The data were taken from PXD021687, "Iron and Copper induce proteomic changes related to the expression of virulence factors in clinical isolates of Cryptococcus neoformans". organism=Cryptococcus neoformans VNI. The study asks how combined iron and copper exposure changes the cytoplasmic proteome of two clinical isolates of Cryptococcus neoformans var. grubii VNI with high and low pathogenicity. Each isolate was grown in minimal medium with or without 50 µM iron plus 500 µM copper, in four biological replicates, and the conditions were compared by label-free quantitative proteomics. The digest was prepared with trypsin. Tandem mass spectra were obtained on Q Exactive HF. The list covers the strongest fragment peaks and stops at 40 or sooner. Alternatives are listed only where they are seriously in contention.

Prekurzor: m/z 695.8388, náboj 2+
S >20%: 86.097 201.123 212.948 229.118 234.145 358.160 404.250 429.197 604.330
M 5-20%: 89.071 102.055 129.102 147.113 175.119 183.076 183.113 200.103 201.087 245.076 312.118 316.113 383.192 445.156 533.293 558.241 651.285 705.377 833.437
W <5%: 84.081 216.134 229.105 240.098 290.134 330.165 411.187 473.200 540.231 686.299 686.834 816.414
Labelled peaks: 147.11 y1 +K, 234.15 y2 +S, 404.25 y4 +GL, 533.29 y5 +E, 604.33 y6 +A, 705.38 y7 +T, 833.44 y8 +Q, 229.12 b2 +ID, 358.16 b3 +E, 429.20 b4 +A, 558.24 b5 +E, 686.30 b6 +Q, 129.10 y1-H2O, 216.13 y2-H2O, 816.41 y8-NH3, 411.19 b4-H2O, 540.23 b5-H2O, 201.12 a2, 330.17 a3, 686.83 parent-H2O^2+, 183.08 EA-H2O internal, 201.09 EA internal, 245.08 DE internal, 316.11 DEA internal, 445.16 DEAE internal, 84.08 imm K-NH3, 86.10 imm L/I, 102.06 imm E
Peptide: IDEAEQTAEGLSK 0.99
Mods: none; Molecular formula: C57H95N15O25; Monoisotopic mass: 1389.6624 Da; Intensity explained: 83%; Cleavages seen: 10 of 12; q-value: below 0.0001; Taxon: Cryptococcus neoformans; Neutral mass: 1389.663 Da; Residues whose order the peaks leave open: I1-D2, G10-L11